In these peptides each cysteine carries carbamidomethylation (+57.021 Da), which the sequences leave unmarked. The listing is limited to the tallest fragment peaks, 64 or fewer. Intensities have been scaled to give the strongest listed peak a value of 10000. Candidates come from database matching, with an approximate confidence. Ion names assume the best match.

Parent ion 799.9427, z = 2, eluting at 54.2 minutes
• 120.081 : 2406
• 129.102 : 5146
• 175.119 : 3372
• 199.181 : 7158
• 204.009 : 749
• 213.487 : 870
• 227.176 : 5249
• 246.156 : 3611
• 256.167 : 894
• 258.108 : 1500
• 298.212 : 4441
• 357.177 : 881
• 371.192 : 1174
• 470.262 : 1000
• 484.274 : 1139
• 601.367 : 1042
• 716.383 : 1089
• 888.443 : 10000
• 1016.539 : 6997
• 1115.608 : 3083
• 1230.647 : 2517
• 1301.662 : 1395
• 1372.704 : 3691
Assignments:
  175.12 y1
  246.16 y2
  601.37 y5
  888.44 y8
  1016.54 y9
  1115.61 y10
  1301.66 y12
  1372.70 y13
  227.18 b2
  298.21 b3
  484.27 b5
  199.18 a2
  256.17 int LAA
  258.11 int AAD
  357.18 int AADV
  371.19 int LAAD
Likeliest peptide: ILAADVKGDDLLEAR 0.99
Modified residues: none
Elemental formula: C69H119N19O24
Share of listed intensity explained: 80%
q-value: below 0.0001
Observed mass: 1597.871 Da
Residues whose order the peaks leave open: A4-D5, G8-D10, L11-E13

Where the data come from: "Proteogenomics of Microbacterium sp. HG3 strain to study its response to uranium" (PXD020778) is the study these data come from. Sample origin: Microbacterium sp. Digestion of the proteins employed trypsin. The spectra were recorded on Q Exactive HF.